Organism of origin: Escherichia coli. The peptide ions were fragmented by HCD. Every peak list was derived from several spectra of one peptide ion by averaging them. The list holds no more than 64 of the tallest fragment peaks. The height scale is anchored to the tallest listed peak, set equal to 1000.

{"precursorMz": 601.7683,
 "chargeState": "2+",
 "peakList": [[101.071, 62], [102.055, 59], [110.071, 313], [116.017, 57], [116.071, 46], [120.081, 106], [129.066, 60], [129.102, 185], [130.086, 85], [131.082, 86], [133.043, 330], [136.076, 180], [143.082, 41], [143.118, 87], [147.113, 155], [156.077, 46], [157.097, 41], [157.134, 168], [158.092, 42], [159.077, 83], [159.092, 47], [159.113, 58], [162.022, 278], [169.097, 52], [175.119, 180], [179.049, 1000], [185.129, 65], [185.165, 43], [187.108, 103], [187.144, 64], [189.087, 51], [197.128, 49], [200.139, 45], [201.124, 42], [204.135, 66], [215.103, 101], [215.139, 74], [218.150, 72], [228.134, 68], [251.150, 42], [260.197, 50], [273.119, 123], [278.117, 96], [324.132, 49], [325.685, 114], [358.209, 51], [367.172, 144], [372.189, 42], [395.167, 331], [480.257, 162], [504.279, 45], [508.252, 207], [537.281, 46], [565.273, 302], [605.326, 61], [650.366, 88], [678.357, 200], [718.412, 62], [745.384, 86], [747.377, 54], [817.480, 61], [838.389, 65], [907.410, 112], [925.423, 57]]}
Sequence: AGEHIGIC(+57.02)SVC(+57.02) (almost certain, 99%)
Modified residues: carbamidomethylation on C8 and carbamidomethylation on C11
Elemental formula: C48H79N15O17S2
Theoretical neutral mass: 1201.5220 Da
Share of listed intensity explained: 50%
Backbone bonds with an ion: 8 of 10
Protein: D-tagatose-1,6-bisphosphate aldolase subunit GatZ (gatZ, P0C8J8)
Residues: 10-20
Taxon: Escherichia coli
Explained peaks:
a2	101.071
immonium E	102.055
immonium H	110.071
b2	129.066
immonium C(cam)	133.043
y1	179.049
y2	278.117
GEH internal	324.132
a4	367.172
b4	395.167
a5	480.257
b5	508.252
a6	537.281
b6	565.273
a7	650.366
b7	678.357
b8	838.389
b9-H2O	907.410
b9	925.423